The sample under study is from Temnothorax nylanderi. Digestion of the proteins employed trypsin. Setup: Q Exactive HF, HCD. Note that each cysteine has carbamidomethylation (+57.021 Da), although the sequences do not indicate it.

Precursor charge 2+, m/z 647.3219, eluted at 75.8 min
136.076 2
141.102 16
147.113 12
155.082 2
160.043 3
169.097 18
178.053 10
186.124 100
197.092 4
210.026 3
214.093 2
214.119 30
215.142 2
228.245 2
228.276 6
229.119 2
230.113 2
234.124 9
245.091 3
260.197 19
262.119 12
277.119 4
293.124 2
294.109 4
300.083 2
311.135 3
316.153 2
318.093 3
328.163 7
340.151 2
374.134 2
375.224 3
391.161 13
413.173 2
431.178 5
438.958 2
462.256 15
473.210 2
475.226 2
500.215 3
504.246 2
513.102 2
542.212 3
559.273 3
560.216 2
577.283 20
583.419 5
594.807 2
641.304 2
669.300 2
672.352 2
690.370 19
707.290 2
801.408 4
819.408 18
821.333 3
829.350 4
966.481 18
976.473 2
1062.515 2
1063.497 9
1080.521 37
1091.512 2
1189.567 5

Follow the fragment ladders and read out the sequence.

The uncharged mass of the precursor at m/z 647.3219 (2+) is 1292.629 Da.

Start at 19.018 (water plus a proton) and follow the y series from the C-terminus:
y1 147.113: +128.095 = K
y2 260.197: +113.084 = L/I
y3 375.224: +115.027 = D
y4 462.256: +87.032 = S
y5 577.283: +115.027 = D
y6 690.370: +113.087 = L/I
y7 819.408: +129.038 = E
y8 966.481: +147.073 = F
y9 1080.521: +114.040 = N
What remains between the final y ion and the whole peptide (MH+)? 213.12 = tentatively G + R, or N + V, order unknown

Beginning at a proton (1.007), read the b ions from the N-terminus:
b2 214.119: +213.112 = tentatively G + R, or N + V, order unknown
b3 328.163: +114.044 = N
b4 475.226: +147.063 = F

Sequence with mass gaps: <213.112>NFELDSDLK. Read L as L or I.

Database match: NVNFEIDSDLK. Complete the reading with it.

- NV: calculated 213.111, observed 213.112
The peptide's calculated mass is 1292.625 Da.

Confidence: secure
Ions assigned: 147.113 (y1), 186.124 (a2), 197.092 (b2-NH3), 214.119 (b2), 229.119 (internal ID), 234.124 (internal NF-CO), 260.197 (y2), 262.119 (internal NF), 277.119 (internal FE), 300.083 (internal DSD-H2O), 311.135 (b3-NH3), 316.153 (internal IDS), 318.093 (internal DSD), 328.163 (b3), 375.224 (y3), 391.161 (internal NFE), 431.178 (internal IDSD), 462.256 (y4), 475.226 (b4), 504.246 (internal NFEI), 559.273 (y5-H2O), 577.283 (y5), 672.352 (y6-H2O), 690.370 (y6), 819.408 (y7), 966.481 (y8), 1062.515 (y9-H2O), 1063.497 (y9-NH3), 1080.521 (y9)